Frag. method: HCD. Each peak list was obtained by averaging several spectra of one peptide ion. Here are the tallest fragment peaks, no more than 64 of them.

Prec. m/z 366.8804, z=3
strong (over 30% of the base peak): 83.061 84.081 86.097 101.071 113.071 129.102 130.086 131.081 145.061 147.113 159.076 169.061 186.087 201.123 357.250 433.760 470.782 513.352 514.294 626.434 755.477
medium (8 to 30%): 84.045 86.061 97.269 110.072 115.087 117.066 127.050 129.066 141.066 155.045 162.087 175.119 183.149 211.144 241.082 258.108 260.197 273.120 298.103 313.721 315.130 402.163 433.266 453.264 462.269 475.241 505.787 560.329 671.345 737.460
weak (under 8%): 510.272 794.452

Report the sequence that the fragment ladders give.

The precursor ion (m/z 366.8804, charge 3+) has a neutral mass of 1097.619 Da.

y-ion series, C-terminus onward, starting at 19.018 (water plus a proton):
y1 147.113: +128.095 = K
y2 260.197: +113.084 = L/I
y3 357.250: +97.053 = P
y4 513.352: +156.102 = R
y5 626.434: +113.082 = L/I
y6 755.477: +129.043 = E
What remains between the final y ion and the whole peptide (MH+)? 343.15 = a gap, not read here

That gives [343.15]ELRPLK; these steps do not settle the rest. L is written for L/I.

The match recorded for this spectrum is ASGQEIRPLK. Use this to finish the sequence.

343.15 = ASGQ (calculated 343.149)
Calculated mass 1097.619 Da; observed 1097.619 Da.

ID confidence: near certain, 99%
What each peak is: 84.045 -> immonium E-H2O, 84.081 -> immonium K-NH3, 86.097 -> immonium L/I, 101.071 -> immonium Q, 117.066 -> internal SG-CO, 127.050 -> internal SG-H2O, 129.102 -> y1-H2O, 130.086 -> y1-NH3, 131.081 -> a2, 141.066 -> b2-H2O, 145.061 -> internal SG, 147.113 -> y1, 159.076 -> b2, 183.149 -> internal PL-CO, 186.087 -> internal GQ, 211.144 -> internal PL, 258.108 -> internal QE, 260.197 -> y2, 273.120 -> internal SGQ, 313.721 -> y5²⁺, 315.130 -> internal GQE, 357.250 -> y3, 402.163 -> internal SGQE, 433.266 -> y7-H2O²⁺, 433.760 -> y7-NH3²⁺, 462.269 -> y8-NH3²⁺, 470.782 -> y8²⁺, 505.787 -> y9-NH3²⁺, 513.352 -> y4, 514.294 -> y9²⁺, 626.434 -> y5, 737.460 -> y6-H2O, 755.477 -> y6